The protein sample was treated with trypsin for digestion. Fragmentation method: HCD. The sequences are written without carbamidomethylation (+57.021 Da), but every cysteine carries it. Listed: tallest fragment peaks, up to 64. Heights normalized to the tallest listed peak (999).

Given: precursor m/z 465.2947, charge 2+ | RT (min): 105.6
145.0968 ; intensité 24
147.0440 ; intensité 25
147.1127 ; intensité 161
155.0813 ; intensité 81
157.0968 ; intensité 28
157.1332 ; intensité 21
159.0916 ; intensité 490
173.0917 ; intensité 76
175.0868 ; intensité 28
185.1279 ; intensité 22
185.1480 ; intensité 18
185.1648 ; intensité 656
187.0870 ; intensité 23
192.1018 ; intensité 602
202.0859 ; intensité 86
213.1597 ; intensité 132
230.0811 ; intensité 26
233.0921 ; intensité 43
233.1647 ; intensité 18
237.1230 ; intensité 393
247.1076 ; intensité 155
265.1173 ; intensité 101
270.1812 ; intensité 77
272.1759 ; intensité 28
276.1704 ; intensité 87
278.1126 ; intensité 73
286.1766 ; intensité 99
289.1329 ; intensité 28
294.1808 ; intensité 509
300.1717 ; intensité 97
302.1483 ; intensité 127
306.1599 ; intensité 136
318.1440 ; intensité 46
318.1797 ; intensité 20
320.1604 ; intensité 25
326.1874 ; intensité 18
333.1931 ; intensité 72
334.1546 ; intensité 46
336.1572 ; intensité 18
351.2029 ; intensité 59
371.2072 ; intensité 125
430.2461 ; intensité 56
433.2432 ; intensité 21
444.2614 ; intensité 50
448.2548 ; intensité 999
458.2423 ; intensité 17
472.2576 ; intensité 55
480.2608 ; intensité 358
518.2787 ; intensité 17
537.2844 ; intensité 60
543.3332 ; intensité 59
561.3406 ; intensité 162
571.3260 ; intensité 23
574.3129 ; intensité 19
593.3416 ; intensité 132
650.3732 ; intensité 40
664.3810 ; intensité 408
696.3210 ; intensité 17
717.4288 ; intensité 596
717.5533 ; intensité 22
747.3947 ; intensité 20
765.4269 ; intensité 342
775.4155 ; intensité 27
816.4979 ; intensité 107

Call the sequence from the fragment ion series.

For the precursor at m/z 465.2947 in charge state 2+, the neutral mass is 928.575 Da.

y ladder, starting at 19.018 for water plus a proton, read from the C-terminus:
y1 147.1127: +128.0949 = K
y2 294.1808: +147.0681 = F
y3 351.2029: +57.0221 = G
y4 448.2548: +97.0519 = P
y5 561.3406: +113.0858 = L/I
y? 717.4288: +156.0882 = tentatively R, or G + V, order unknown
y? 816.4979: +99.0691 = V
Subtract the last y ion from the whole peptide (MH+): 113.08 = L/I

Reading from the N-terminal end, the b series starts at a proton (1.007):
b2 213.1597: +212.1524 = tentatively L/I + V, order unknown
b3 270.1812: +57.0215 = G

Joining the ladders at b 270.1812 and y 561.3406: 99.07 = V

The peptide LVGVLPGFK is the match, with a theoretical mass of 928.575 Da. Note that the steps do not separate L from I.

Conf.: 99%
Fragment ions: y1 147.1127 | y2 294.1808 | y3 351.2029 | y4 448.2548 | y5 561.3406 | y7 717.4288 | y8 816.4979 | b2 213.1597 | b3 270.1812 | y2-H2O 276.1704 | y3-H2O 333.1931 | y4-H2O 430.2461 | a2 185.1648 | int(PG) 155.0813 | int(VG) 157.0968 | int(PGF) 302.1483
Likely interfering peptide: YTALWFK (2+, m/z 464.75): b2 265.1173 | b3 336.1572 | y3 480.2608 | y4 593.3416 | y5 664.3810 | y6 765.4269